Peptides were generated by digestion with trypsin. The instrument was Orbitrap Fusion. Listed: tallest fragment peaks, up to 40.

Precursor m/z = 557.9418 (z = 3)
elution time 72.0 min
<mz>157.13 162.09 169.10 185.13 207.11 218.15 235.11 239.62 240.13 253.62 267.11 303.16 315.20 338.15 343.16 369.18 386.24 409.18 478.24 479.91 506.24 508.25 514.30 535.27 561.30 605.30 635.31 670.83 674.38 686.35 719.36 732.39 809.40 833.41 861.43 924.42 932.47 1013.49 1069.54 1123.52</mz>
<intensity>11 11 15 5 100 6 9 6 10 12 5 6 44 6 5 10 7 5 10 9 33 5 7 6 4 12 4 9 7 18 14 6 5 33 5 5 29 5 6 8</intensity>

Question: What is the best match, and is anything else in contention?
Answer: SFPAAEHVFGDQAPAK
Estimated probability: 0.99

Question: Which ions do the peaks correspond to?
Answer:
218.15 → y2
315.20 → y3
386.24 → y4
514.30 → y5
686.35 → y7
833.41 → y8
1069.54 → y10
535.27 → y10^2
635.31 → y12^2
670.83 → y13^2
719.36 → y14^2
479.91 → y14^3
235.11 → b2
207.11 → a2
169.10 → int(PA)
240.13 → int(PAA)
267.11 → int(EH)
338.15 → int(AEH)
369.18 → int(PAAE)
409.18 → int(AAEH)
506.24 → int(PAAEH)
605.30 → int(PAAEHV)